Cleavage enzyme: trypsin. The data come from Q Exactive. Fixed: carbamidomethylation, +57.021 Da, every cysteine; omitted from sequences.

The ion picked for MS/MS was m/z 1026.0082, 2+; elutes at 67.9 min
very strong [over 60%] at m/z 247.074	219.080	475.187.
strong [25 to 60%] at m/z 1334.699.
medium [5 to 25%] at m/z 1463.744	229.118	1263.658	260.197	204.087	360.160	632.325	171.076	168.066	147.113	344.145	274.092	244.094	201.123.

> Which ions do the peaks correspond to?
147.11 → y1 +K
260.20 → y2 +L
632.33 → y5 +ENE
1263.66 → y10
1334.70 → y11 +A
1463.74 → y12 +E
247.07 → b2 +DM
360.16 → b3 +I
475.19 → b4 +D
219.08 → a2
201.12 → ID-CO internal
229.12 → ID internal
244.09 → EN internal

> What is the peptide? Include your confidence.
DMIDLEANFEKIENELK (prob. 0.99)

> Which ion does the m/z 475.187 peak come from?
m/z 475.187 represents b4, namely the first 4 residues (DMID), charge 1+.

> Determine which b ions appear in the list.
b2, b3 and b4.

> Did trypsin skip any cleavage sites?
Cleavage was missed after K11, for a total of 1.

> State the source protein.
V-type proton ATPase 116 kDa subunit a 1 (Atp6v0a1, Q9Z1G4), residues 93 to 109.